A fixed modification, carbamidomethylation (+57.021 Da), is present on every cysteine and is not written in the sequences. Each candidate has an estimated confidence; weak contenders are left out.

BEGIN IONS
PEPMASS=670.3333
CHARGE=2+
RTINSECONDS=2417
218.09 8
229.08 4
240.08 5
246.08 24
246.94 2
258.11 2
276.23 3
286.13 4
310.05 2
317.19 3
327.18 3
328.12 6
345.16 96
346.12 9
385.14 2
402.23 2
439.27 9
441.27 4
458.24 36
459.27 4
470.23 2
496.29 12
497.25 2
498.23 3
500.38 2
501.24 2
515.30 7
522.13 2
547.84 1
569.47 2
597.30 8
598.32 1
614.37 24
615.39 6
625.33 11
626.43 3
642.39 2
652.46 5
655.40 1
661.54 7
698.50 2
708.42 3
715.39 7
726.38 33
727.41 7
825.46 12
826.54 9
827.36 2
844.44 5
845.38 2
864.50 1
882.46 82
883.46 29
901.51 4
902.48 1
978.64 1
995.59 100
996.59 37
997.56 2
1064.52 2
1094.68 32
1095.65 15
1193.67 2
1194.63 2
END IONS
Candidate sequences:
#1 NMVIGVTEGYEK	high
Mods: none; Molecular formula: C58H94N14O20S; Bonds covered: 10 of 11; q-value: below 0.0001; Protein's organism: Cutibacterium granulosum; Order not fixed by the main ion series: N1-M2
Annotation:
- 218.09: a2+
- 229.08: b2-NH3+
- 246.08: b2+
- 276.23: y2+
- 317.19: a3+
- 327.18: b3-H2O+
- 328.12: b3-NH3+
- 345.16: b3+
- 439.27: y3+
- 441.27: b4-NH3+
- 458.24: b4+
- 459.27: b4+ isotope
- 496.29: y4+
- 498.23: b5-NH3+
- 515.30: b5+
- 597.30: b6-NH3+
- 598.32: b6-NH3+ isotope
- 614.37: b6+
- 615.39: b6+ isotope
- 625.33: y5+
- 626.43: y5+ isotope
- 661.54: p-H2O++
- 708.42: y6-H2O+
- 715.39: b7+
- 726.38: y6+
- 727.41: y6+ isotope
- 825.46: y7+
- 844.44: b8+
- 845.38: b8+ isotope
- 882.46: y8+
- 901.51: b9+
- 902.48: b9+ isotope
- 995.59: y9+
- 996.59: y9+ isotope
- 1064.52: b10+
- 1094.68: y10+
- 1095.65: y10+ isotope
- 1193.67: b11+
- 1194.63: b11+ isotope

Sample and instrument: Species of origin: Cutibacterium granulosum DSM 20700. Proteolysis: trypsin. Acquired on Orbitrap Fusion Lumos with CID. MS2 resolution: low (0.5 m/z tolerance).